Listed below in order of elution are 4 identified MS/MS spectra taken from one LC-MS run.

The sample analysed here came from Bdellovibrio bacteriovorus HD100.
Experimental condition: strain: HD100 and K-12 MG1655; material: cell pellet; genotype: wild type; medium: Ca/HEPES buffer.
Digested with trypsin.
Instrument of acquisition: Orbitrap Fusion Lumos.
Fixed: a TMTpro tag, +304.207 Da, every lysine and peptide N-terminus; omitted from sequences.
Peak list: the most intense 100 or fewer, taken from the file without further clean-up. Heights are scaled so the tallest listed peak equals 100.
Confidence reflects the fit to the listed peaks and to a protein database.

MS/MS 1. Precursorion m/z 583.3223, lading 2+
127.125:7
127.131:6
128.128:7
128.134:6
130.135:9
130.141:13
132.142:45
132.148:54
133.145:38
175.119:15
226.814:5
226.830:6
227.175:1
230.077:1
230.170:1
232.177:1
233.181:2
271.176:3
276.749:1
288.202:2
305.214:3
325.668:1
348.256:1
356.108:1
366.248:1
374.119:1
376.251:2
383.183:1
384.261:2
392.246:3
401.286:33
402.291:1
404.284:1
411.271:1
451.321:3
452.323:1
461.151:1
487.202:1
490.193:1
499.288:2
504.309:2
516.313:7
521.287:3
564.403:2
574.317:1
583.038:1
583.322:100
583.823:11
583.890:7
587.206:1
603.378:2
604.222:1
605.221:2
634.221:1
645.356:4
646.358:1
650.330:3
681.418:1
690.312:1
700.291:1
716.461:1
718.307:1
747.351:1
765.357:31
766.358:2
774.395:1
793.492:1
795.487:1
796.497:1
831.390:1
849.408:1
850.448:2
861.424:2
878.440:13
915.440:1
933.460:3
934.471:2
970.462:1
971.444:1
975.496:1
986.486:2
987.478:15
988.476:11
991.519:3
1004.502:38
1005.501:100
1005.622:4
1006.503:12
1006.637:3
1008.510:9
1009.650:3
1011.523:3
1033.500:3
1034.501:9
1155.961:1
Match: SEEDLLR (0.99)
Theoretical neutral mass: 1164.6311 Da; Explained intensity: 61%; Taxon: Bdellovibrio bacteriovorus
Fragment annotation:
127.125	reporter
127.131	reporter
128.128	reporter
128.134	reporter
130.135	reporter
130.141	reporter
132.142	reporter
132.148	reporter
133.145	reporter
175.119	y1
271.176	y2-NH3
288.202	y2
305.214	cleaved tag
356.108	int. EED-H2O
374.119	int. EED
384.261	y3-NH3
392.246	b1
401.286	y3
402.291	y3 M+1
487.202	int. EEDL
499.288	y4-NH3
516.313	y4
521.287	b2
574.317	p-H2O 2+
583.322	p 2+
583.823	p 2+ M+1
645.356	y5
646.358	y5 M+1
650.330	b3
747.351	b4-H2O
765.357	b4
766.358	b4 M+1
774.395	y6
850.448	a5
878.440	b5
991.519	b6

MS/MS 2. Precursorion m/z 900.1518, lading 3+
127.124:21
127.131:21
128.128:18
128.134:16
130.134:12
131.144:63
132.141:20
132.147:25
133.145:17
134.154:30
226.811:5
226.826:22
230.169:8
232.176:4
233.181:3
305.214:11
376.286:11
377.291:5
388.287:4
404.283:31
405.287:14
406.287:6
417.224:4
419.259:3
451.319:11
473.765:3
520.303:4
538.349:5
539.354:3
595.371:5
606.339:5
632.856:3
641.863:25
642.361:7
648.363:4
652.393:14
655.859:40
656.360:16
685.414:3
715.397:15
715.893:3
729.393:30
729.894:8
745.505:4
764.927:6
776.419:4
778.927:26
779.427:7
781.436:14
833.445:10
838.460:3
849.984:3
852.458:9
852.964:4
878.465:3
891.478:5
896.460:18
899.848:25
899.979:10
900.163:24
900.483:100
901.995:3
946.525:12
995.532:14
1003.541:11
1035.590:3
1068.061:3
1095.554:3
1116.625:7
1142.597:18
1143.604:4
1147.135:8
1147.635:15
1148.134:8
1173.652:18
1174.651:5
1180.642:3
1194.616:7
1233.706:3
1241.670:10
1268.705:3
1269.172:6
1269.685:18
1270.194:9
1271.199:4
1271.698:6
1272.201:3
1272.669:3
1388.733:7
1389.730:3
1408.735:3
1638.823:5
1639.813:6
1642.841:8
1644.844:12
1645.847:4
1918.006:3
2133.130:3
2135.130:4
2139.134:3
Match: NTQGAGIGLGHFVFVDEGGSK (0.99)
Theoretical neutral mass: 2697.4372 Da; Explained intensity: 54%; Taxon: Bdellovibrio bacteriovorus
Fragment annotation:
127.124	reporter
127.131	reporter
128.128	reporter
128.134	reporter
130.134	reporter
131.144	reporter
132.141	reporter
132.147	reporter
133.145	reporter
134.154	reporter
305.214	cleaved tag
419.259	b1
451.319	y1
520.303	b2
538.349	y2
539.354	y2 M+1
595.371	y3
648.363	b3
652.393	y4
655.859	b11 2+
656.360	b11 2+ M+1
729.393	b12 2+
729.894	b12 2+ M+1
776.419	b5
778.927	b13 2+
779.427	b13 2+ M+1
781.436	y5
833.445	b6
852.458	b14 2+
852.964	b14 2+ M+1
896.460	y6
901.995	b15 2+
946.525	b7
995.532	y7
1003.541	b8
1116.625	b9
1142.597	y8
1143.604	y8 M+1
1173.652	b10
1174.651	b10 M+1
1241.670	y9
1388.733	y10
1389.730	y10 M+1
1918.006	b16

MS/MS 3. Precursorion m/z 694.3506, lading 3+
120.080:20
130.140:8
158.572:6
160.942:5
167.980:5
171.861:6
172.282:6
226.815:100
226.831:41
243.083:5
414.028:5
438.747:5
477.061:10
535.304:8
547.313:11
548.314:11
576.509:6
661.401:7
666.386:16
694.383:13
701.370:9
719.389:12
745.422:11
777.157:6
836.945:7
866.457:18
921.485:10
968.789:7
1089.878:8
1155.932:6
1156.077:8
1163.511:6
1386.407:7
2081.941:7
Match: TEPSFFM[+15.9949]MELPIYR (0.85)
Theoretical neutral mass: 2080.0334 Da; Explained intensity: 23%; Taxon: Bdellovibrio bacteriovorus
Fragment annotation:
120.080	immonium F
130.140	reporter
535.304	b2
548.314	y4
661.401	y5
719.389	b4
866.457	b5
921.485	y7

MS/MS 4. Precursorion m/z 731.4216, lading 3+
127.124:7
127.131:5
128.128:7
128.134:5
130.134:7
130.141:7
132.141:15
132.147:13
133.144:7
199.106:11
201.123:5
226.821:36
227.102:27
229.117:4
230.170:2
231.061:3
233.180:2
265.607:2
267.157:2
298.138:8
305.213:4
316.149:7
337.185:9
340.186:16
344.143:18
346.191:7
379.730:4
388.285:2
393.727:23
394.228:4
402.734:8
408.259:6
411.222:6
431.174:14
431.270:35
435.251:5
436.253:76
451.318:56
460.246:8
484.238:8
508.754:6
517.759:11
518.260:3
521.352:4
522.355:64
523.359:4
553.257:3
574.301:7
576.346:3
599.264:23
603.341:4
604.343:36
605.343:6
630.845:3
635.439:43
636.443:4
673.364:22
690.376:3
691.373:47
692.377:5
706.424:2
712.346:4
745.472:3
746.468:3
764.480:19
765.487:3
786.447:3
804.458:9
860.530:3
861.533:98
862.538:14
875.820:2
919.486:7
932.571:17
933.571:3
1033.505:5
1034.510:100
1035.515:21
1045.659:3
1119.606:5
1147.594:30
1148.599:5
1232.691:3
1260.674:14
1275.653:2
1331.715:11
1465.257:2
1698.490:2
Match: MPASLDDLLAPELAK (0.99)
Theoretical neutral mass: 2191.2419 Da; Explained intensity: 85%; Taxon: Bdellovibrio bacteriovorus
Fragment annotation:
127.124	reporter
127.131	reporter
128.128	reporter
128.134	reporter
130.134	reporter
130.141	reporter
132.141	reporter
132.147	reporter
133.144	reporter
199.106	int. PE-CO
201.123	int. SL
227.102	int. PE
229.117	int. LD
231.061	int. DD
298.138	int. APE
305.213	cleaved tag
316.149	int. SLD
340.186	int. PEL
344.143	int. LDD
408.259	a1
411.222	int. LAPE
431.174	int. SLDD
431.270	y5 2+
436.253	b1
451.318	y1
484.238	int. PASLD
522.355	y2
523.359	y2 M+1
576.346	a3
599.264	int. PASLDD
604.343	b3
605.343	b3 M+1
635.439	y3
636.443	y3 M+1
673.364	b4-H2O
691.373	b4
692.377	b4 M+1
746.468	y4-H2O
764.480	y4
765.487	y4 M+1
786.447	b5-H2O
804.458	b5
861.533	y5
862.538	y5 M+1
919.486	b6
932.571	y6
933.571	y6 M+1
1034.510	b7
1035.515	b7 M+1
1045.659	y7
1119.606	a8
1147.594	b8
1148.599	b8 M+1
1232.691	a9
1260.674	b9
1331.715	b10